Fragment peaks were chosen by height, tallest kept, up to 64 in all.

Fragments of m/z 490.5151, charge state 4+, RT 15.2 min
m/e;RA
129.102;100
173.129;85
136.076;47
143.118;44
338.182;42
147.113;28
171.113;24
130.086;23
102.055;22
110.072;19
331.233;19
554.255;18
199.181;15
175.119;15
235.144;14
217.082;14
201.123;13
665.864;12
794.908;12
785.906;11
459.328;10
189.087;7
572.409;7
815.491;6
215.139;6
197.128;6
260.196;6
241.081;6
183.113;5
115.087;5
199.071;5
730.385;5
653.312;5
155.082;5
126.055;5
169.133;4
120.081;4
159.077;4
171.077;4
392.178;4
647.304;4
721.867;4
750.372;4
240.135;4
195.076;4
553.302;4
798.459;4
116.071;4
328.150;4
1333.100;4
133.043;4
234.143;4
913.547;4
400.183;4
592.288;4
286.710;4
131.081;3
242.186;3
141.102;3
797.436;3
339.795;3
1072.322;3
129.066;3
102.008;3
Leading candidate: VASLEESEGNKQDLKALK
Assignment confidence: 99%
Formula: C83H143N23O31 | Precursor error: -0.4 ppm | Intensity explained: 45% | Cleavages seen: 10 of 17 | From protein: Cytoskeleton-associated protein 4 (CKAP4, Q07065)
Ions assigned: 102.055 -> imm(E) | 129.102 -> y1-H2O | 130.086 -> y1-NH3 | 143.118 -> a2 | 147.113 -> y1 | 171.113 -> b2 | 240.135 -> b3-H2O | 242.186 -> y2-H2O | 260.196 -> y2 | 286.710 -> y5++ | 331.233 -> y3 | 459.328 -> y4 | 572.409 -> y5 | 665.864 -> y12++ | 721.867 -> y13-NH3++ | 730.385 -> y13++ | 785.906 -> y14-H2O++ | 794.908 -> y14++ | 798.459 -> y7-NH3 | 815.491 -> y7

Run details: Sampled organism(s): Homo sapiens. Experimental condition: material: primary fibroblasts; treatment: untreated control; extract: nuclear protein fraction; method: LC-MS/MS Q Exactive, data-dependent, label-free. Enzymatic digestion was performed using trypsin. The method of fragmentation was HCD.